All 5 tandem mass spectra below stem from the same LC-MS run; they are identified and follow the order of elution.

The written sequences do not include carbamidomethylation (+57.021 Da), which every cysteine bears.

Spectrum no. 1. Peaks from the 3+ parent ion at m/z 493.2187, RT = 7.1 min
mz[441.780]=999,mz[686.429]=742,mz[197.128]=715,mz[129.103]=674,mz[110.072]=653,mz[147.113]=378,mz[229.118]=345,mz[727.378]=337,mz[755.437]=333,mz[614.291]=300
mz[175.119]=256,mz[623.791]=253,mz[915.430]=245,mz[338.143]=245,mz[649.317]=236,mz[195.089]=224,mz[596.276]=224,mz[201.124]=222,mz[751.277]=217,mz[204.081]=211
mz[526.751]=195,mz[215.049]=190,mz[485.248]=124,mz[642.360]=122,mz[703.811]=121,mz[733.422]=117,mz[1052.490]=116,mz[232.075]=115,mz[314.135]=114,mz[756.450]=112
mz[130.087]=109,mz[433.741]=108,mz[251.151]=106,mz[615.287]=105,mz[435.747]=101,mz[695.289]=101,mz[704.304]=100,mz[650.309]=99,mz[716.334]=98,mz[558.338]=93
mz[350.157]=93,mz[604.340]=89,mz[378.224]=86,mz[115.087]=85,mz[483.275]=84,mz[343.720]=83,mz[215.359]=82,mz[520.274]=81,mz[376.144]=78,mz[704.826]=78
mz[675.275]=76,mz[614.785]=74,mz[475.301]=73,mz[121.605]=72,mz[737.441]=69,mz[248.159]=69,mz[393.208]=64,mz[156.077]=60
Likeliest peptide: ACGHHGMLESNHK (0.99)
Calculated mass: 1476.6351 Da
Mass error: -0.5 ppm
Explained intensity: 40%
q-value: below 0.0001
Protein match: Eukaryotic translation initiation factor 5 (A0A7M7QHD9)
Measured neutral mass: 1476.634 Da
Stretches of unproven order: G3-H4, G6-M7, S10-H12
Ion assignments:
| m/z | ion |
|---|---|
| 147.113 | y1 +K |
| 485.248 | y4 +SNH |
| 614.291 | y5 +E |
| 727.378 | y6 +L |
| 915.430 | y8 +GM |
| 1052.490 | y9 +H |
| 526.751 | y9++ |
| 623.791 | y11++ +GH |
| 703.811 | y12++ +C |
| 232.075 | b2 +AC |
| 751.277 | b7 |
| 376.144 | b7++ |
| 129.103 | y1-H2O |
| 130.087 | y1-NH3 |
| 596.276 | y5-H2O |
| 614.785 | y11-H2O++ |
| 615.287 | y11-NH3++ |
| 695.289 | y12-NH3++ |
| 204.081 | a2 |
| 110.072 | imm H |

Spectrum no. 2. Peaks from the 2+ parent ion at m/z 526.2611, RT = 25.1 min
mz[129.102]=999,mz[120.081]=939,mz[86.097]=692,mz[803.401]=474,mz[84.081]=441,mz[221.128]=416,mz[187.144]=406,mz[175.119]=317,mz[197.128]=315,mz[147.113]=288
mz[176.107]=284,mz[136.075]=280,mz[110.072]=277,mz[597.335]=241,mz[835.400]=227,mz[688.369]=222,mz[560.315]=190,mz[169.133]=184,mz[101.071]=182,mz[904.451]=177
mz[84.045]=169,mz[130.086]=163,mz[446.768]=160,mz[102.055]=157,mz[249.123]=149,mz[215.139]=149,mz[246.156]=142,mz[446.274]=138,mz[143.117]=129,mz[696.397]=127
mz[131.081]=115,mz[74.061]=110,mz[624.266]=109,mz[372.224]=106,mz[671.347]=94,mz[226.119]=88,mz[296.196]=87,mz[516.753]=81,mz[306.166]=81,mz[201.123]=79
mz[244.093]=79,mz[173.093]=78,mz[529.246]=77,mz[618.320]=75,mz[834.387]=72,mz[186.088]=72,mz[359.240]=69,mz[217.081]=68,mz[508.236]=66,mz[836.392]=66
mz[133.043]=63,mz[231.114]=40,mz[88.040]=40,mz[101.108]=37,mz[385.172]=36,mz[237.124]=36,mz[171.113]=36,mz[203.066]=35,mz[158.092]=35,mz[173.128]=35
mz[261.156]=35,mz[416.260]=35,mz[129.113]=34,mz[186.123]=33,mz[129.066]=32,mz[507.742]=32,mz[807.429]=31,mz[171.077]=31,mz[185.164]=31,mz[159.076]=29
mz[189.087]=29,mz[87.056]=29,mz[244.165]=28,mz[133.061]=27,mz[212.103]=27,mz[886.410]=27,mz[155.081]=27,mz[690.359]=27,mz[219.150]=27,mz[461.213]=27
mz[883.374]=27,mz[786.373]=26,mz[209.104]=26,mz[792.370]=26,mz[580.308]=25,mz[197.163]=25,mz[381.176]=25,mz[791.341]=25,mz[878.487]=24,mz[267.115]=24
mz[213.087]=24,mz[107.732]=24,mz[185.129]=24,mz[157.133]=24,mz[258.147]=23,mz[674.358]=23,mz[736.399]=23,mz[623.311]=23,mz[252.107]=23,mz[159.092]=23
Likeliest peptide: FTDQNSLAR (0.99)
Calculated mass: 1050.5094 Da
Mass error: -1.7 ppm
Explained intensity: 38%
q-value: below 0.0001
Protein match: C2H2-type domain-containing protein (100679365, A0A7M7GCC8)
Measured neutral mass: 1050.508 Da
Stretches of unproven order: none
Ion assignments:
| m/z | ion |
|---|---|
| 175.119 | y1 +R |
| 246.156 | y2 +A |
| 359.240 | y3 +L |
| 446.274 | y4 +S |
| 560.315 | y5 +N |
| 688.369 | y6 +Q |
| 803.401 | y7 +D |
| 904.451 | y8 +T |
| 249.123 | b2 +FT |
| 158.092 | y1-NH3 |
| 671.347 | y6-NH3 |
| 786.373 | y7-NH3 |
| 231.114 | b2-H2O |
| 221.128 | a2 |
| 74.061 | imm T |
| 84.045 | imm Q-NH3 |
| 86.097 | imm L/I |
| 87.056 | imm N |
| 88.040 | imm D |
| 101.071 | imm Q |
| 120.081 | imm F |
| 129.113 | imm R |

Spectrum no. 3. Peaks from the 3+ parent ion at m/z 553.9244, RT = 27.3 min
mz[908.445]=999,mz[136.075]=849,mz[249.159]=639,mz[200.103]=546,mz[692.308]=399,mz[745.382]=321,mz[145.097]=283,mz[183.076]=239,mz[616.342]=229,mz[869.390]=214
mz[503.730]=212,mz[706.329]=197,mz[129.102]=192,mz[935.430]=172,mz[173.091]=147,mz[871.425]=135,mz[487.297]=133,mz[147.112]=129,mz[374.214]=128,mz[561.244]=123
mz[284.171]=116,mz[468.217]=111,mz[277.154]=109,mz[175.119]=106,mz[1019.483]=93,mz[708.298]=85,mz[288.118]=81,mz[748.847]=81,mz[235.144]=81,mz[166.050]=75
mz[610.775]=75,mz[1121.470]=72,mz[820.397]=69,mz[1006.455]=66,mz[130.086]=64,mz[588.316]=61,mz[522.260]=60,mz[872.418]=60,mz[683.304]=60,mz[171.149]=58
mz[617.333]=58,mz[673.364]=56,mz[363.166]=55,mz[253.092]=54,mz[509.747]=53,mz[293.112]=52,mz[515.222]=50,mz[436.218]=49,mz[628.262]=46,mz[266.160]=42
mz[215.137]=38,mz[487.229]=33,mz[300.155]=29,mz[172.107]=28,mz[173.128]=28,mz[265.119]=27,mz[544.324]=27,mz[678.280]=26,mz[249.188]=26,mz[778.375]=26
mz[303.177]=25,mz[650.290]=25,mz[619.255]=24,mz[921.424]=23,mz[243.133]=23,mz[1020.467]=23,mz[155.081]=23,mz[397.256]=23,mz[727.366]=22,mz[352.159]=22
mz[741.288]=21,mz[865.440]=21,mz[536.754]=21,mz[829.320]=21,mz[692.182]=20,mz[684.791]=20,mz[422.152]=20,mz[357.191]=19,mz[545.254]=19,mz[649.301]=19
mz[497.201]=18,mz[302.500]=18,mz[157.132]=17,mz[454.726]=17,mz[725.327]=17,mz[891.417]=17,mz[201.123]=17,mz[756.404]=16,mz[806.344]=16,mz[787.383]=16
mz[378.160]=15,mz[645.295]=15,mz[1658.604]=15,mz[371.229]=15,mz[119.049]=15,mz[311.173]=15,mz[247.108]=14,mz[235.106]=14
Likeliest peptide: YIYVDHYGACRDK (0.99)
Calculated mass: 1658.7511 Da
Mass error: +0.1 ppm
Explained intensity: 38%
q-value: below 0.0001
Measured neutral mass: 1658.751 Da
Stretches of unproven order: A9-D12
Ion assignments:
| m/z | ion |
|---|---|
| 147.112 | y1 +K |
| 649.301 | y5 |
| 706.329 | y6 +G |
| 869.390 | y7 +Y |
| 1006.455 | y8 +H |
| 503.730 | y8++ |
| 1121.470 | y9 +D |
| 561.244 | y9++ |
| 610.775 | y10++ +V |
| 692.308 | y11++ +Y |
| 748.847 | y12++ +I |
| 277.154 | b2 +YI |
| 129.102 | y1-H2O |
| 130.086 | y1-NH3 |
| 683.304 | y11-H2O++ |
| 249.159 | a2 |
| 352.159 | internal-VDH |
| 515.222 | internal-YVDH |
| 136.075 | imm Y |
Likely also present: AQYEEIAQR (2+), giving y1 175.119, b2 200.103, y2 303.177, b3 363.166, y3 374.214, y4 487.297, y5 616.342, y6 745.382, y7 908.445

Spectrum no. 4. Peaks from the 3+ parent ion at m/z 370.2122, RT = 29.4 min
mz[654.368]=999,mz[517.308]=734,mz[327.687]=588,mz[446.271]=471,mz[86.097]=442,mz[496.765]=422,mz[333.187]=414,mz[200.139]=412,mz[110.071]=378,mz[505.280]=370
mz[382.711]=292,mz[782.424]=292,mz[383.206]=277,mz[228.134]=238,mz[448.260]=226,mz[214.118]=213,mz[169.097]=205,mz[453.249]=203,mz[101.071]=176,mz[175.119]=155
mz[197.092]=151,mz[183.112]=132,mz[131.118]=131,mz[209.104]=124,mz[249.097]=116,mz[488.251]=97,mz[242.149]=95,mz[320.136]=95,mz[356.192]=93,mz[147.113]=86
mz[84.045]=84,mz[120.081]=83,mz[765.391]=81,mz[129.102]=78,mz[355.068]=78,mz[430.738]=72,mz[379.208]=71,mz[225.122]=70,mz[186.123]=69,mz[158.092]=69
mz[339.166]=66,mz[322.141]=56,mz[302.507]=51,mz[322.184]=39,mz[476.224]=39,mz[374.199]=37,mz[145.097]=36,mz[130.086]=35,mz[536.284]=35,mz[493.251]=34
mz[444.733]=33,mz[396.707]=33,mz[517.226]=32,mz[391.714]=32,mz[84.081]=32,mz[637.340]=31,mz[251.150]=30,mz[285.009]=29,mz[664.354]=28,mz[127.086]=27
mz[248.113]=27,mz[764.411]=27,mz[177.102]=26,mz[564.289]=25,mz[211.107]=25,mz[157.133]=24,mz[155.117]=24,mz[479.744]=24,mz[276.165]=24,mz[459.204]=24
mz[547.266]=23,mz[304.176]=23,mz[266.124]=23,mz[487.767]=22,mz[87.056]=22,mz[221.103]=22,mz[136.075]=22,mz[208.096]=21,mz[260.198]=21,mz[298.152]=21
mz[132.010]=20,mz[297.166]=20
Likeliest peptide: VNLQHALGTR (0.99)
Calculated mass: 1107.6149 Da
Mass error: -0.1 ppm
Explained intensity: 76%
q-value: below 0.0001
Measured neutral mass: 1107.615 Da
Stretches of unproven order: none
Ion assignments:
| m/z | ion |
|---|---|
| 175.119 | y1 +R |
| 276.165 | y2 +T |
| 333.187 | y3 +G |
| 446.271 | y4 +L |
| 517.308 | y5 +A |
| 654.368 | y6 +H |
| 327.687 | y6++ |
| 782.424 | y7 +Q |
| 391.714 | y7++ |
| 448.260 | y8++ +L |
| 505.280 | y9++ +N |
| 214.118 | b2 +VN |
| 158.092 | y1-NH3 |
| 637.340 | y6-NH3 |
| 764.411 | y7-H2O |
| 382.711 | y7-H2O++ |
| 383.206 | y7-NH3++ |
| 496.765 | y9-NH3++ |
| 197.092 | b2-NH3 |
| 186.123 | a2 |
| 200.139 | internal-NL-CO |
| 209.104 | internal-HA |
| 228.134 | internal-NL |
| 242.149 | internal-LQ |
| 266.124 | internal-QH |
| 322.184 | internal-HAL |
| 356.192 | internal-NLQ |
| 379.208 | internal-LQH |
| 493.251 | internal-NLQH |
| 84.045 | imm Q-NH3 |
| 86.097 | imm L/I |
| 87.056 | imm N |
| 101.071 | imm Q |
| 110.071 | imm H |

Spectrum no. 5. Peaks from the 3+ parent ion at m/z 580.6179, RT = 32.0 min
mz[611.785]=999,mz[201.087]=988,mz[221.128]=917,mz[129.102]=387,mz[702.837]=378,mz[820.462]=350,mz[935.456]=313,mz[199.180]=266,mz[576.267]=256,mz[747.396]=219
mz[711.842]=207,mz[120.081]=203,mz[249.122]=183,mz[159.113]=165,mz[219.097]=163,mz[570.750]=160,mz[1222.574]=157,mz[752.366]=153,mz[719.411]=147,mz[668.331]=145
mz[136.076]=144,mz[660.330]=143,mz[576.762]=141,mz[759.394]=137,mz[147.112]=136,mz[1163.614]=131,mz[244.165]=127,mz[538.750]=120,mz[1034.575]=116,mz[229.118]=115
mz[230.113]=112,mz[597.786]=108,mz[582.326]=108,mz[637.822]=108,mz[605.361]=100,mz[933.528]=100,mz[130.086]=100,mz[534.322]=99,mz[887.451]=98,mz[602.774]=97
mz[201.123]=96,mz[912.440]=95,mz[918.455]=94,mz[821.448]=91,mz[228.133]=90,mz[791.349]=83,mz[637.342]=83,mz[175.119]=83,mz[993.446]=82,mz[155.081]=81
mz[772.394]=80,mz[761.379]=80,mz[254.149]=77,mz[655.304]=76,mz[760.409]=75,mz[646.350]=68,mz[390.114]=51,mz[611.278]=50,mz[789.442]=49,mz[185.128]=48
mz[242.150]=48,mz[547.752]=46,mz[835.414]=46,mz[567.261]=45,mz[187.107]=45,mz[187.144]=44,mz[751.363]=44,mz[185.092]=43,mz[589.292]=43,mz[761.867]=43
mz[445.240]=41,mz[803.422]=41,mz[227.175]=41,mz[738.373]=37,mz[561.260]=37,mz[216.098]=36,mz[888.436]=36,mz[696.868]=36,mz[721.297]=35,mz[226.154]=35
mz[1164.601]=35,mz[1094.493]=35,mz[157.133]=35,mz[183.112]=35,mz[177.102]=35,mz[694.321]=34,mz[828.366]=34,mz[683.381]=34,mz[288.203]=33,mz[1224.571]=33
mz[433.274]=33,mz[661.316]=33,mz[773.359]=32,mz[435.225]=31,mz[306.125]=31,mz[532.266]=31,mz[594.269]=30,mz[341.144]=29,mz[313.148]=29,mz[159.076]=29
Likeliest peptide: KVHNGPCAETGAISVEA (0.90)
Calculated mass: 1738.8308 Da
Mass error: +0.6 ppm
Explained intensity: 36%
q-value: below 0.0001
Measured neutral mass: 1738.832 Da
Stretches of unproven order: K1-E9, E16-A17
Ion assignments:
| m/z | ion |
|---|---|
| 219.097 | y2 +EA |
| 646.350 | y7 |
| 747.396 | y8 +T |
| 993.446 | b9 |
| 1094.493 | b10 +T |
| 547.752 | b10++ |
| 576.267 | b11++ +G |
| 1222.574 | b12 +A |
| 611.785 | b12++ |
| 668.331 | b13++ +I |
| 711.842 | b14++ +S |
| 761.379 | b15++ +V |
| 201.087 | y2-H2O |
| 538.750 | b10-H2O++ |
| 567.261 | b11-H2O++ |
| 602.774 | b12-H2O++ |
| 702.837 | b14-H2O++ |
| 752.366 | b15-H2O++ |
| 230.113 | internal-TGA |
| 242.150 | internal-GAI |

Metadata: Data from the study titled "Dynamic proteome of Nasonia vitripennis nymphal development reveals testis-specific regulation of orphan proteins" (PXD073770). The sample material stems from Nasonia vitripennis. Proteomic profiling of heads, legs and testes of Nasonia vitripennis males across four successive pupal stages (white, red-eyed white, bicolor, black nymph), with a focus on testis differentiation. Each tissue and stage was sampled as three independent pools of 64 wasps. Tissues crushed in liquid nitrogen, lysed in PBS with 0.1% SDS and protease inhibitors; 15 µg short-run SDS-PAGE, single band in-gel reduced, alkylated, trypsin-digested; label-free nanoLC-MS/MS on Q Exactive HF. Proteolysis: trypsin. Recorded on Q Exactive HF.